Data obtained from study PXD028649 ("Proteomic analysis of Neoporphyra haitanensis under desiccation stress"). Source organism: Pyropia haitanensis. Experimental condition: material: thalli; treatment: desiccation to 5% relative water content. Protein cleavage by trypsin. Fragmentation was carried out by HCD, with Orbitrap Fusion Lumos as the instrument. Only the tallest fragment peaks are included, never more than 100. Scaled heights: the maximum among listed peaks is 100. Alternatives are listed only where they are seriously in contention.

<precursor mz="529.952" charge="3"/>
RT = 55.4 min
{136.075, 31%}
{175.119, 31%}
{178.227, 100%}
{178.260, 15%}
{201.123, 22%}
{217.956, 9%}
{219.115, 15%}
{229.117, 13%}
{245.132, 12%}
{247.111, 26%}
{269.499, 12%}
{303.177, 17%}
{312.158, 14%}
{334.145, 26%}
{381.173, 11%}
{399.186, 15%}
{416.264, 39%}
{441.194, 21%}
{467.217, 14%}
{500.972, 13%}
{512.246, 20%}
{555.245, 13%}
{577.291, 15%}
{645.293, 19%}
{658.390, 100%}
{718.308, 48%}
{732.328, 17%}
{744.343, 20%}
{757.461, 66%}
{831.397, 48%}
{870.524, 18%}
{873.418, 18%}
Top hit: VADPDGYLVELIQR
How sure: firm, 99%
Formula: C71H114N18O23
Theoretical neutral mass: 1586.8304 Da
Explained intensity: 46%
Protein: Uncharacterized protein (I4F81_003260, A0ACC3BS12)
Position in protein: 390-403
Observed mass: 1586.834 Da
Peptide ends: one end was not made by the enzyme
Fragment ions: 658.390: y5, 757.461: y6, 718.308: b7, 831.397: b8, 416.264: y3, 175.119: y1, 136.075: immonium Y, 303.177: y2, 555.245: b6